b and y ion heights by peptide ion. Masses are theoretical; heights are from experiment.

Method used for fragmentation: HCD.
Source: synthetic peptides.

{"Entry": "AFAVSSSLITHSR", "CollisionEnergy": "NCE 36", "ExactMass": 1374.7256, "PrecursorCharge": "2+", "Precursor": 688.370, "peakList": [[987.522, 100, "y9"], [219.113, 99, "b2"], [290.150, 76, "b3"], [900.490, 34, "y8"], [500.258, 27, "y4"], [1086.590, 26, "y10"], [1157.627, 23, "y11"], [613.342, 22, "y5"], [813.458, 21, "y7"], [726.426, 14, "y6"], [399.210, 11, "y3"], [262.151, 9, "y2"], [175.119, 8, "y1"], [494.265, 6, "y9 2+"], [389.218, 4, "b4"], [543.799, 3, "y10 2+"], [476.250, 2, "b5"], [579.317, 2, "y11 2+"], [450.749, 2, "y8 2+"], [407.233, 2, "y7 2+"], [363.716, 1, "y6 2+"], [652.852, 1, "y12 2+"], [563.282, 1, "b6"]]}

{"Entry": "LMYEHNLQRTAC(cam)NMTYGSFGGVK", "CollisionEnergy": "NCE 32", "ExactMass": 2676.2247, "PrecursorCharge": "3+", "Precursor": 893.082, "peakList": [[245.132, 100, "b2"], [1002.475, 87, "y18 2+"], [1071.004, 85, "y19 2+"], [147.113, 74, "y1"], [1217.057, 73, "y21 2+"], [651.346, 62, "y7"], [814.409, 59, "y8"], [360.224, 59, "y4"], [915.457, 56, "y9"], [816.375, 46, "b13 2+"], [945.453, 46, "y17 2+"], [1135.526, 43, "y20 2+"], [507.293, 41, "y5"], [888.911, 35, "y16 2+"], [303.203, 34, "y3"], [1046.498, 29, "y10"], [246.181, 28, "y2"], [881.895, 26, "b14 2+"], [788.340, 24, "b6"], [408.195, 23, "b3"], [824.882, 22, "y15 2+"], [594.325, 20, "y6"], [1160.541, 20, "y11"], [932.419, 19, "b15 2+"], [759.353, 18, "b12 2+"], [674.297, 17, "b5"], [1216.533, 14, "b21 2+"], [1320.571, 13, "y12"], [326.177, 13, "y7 2+"], [593.295, 12, "b9 2+"], [679.338, 12, "b11 2+"], [1029.482, 11, "b8"], [901.424, 11, "b7"], [1042.461, 10, "b17 2+"], [1282.578, 10, "y22 2+"], [1492.656, 8, "y14"]]}

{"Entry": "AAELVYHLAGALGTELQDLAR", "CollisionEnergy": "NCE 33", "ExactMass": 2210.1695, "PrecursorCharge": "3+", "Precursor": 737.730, "peakList": [[1002.521, 100, "y9"], [715.410, 79, "y6"], [1096.579, 76, "b11"], [602.326, 75, "y5"], [474.267, 44, "y4"], [272.124, 38, "b3"], [844.452, 38, "y7"], [143.081, 33, "b2"], [945.500, 30, "y8"], [1025.542, 30, "b10"], [359.240, 27, "y3"], [385.208, 23, "b4"], [175.119, 22, "y1"], [968.520, 21, "b9"], [784.399, 20, "b7"], [897.483, 18, "b8"], [1243.664, 17, "y12"], [513.274, 17, "b10 2+"], [1266.684, 15, "b13"], [246.156, 14, "y2"], [1115.605, 9, "y10"], [358.208, 9, "y6 2+"], [1209.663, 9, "b12"], [1314.701, 8, "y13"], [605.335, 7, "b12 2+"], [484.277, 7, "b5"]]}